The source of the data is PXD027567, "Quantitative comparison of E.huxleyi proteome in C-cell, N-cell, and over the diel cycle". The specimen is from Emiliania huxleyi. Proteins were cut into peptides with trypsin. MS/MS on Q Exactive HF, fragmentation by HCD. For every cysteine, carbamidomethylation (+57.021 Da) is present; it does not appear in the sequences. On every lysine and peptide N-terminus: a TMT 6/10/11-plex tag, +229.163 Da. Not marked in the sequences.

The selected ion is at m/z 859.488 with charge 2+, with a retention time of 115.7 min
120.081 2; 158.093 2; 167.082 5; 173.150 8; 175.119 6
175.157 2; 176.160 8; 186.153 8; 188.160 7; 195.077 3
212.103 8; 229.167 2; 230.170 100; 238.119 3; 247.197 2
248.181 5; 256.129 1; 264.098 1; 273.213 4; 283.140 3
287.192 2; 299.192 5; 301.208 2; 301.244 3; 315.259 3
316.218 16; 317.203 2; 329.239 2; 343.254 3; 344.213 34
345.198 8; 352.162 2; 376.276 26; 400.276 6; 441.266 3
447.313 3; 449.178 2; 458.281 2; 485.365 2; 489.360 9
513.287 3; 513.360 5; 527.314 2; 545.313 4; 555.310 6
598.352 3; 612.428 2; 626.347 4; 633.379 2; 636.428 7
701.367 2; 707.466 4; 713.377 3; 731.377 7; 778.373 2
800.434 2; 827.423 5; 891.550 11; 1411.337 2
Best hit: NPNASNPSAFLK
Confidence in the match: 0.99
PTMs: only the fixed ones; Formula: C71[13C]8H126N18[15N]2O22; Matched intensity: 62%; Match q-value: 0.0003; Source protein: Sm domain-containing protein (EMIHUDRAFT_71170, R1DYR5); Protein's organism: Emiliania huxleyi; Measured neutral mass: 1716.961 Da
Peak identities:
y(1)+ +K	376.28
y(2)+ +L	489.36
y(3)+ +F	636.43
y(4)+ +A	707.47
y(6)+ +PS	891.55
b(1)+ +N	344.21
b(2)+ +P	441.27
b(3)+ +N	555.31
b(4)+ +A	626.35
b(5)+ +S	713.38
b(6)+ +N	827.42
a(1)+	316.22
a(3)+	527.31
a(4)+	598.35
internal PSA-H2O	238.12
internal PSA	256.13
internal PNA	283.14
F immonium	120.08
cleaved tag	230.17